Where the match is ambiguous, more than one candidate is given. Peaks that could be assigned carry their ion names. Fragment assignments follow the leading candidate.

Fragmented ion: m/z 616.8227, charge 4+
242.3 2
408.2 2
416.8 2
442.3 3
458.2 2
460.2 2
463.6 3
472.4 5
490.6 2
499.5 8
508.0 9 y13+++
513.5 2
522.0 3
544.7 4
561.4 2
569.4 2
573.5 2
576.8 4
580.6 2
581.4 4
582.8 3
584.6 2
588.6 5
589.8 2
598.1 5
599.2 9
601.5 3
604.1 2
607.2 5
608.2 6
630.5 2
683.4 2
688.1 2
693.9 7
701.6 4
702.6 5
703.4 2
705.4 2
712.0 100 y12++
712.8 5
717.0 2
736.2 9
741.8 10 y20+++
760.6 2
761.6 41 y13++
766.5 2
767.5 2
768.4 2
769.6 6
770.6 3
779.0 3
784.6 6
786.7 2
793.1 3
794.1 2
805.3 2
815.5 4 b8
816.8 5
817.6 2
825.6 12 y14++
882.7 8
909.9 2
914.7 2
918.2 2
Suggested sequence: IKSGPFANQVGEVQEIETDKFK
Certainty: 0.99
Next best: nothing close
Molecular formula: C110H174N28O36
Monoisotopic mass: 2463.2646 Da
Explained intensity: 47%
Precursor neutral mass: 2463.262 Da
Residues the ladder does not order: I1-K2, S3-N8, G11-K22

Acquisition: In terms of species, the sample is from Staphylococcus aureus subsp. aureus str. Newman. Proteins were digested with trypsin. Precursor fragmentation: CID. The fragment scans are low resolution (about ±0.5 m/z).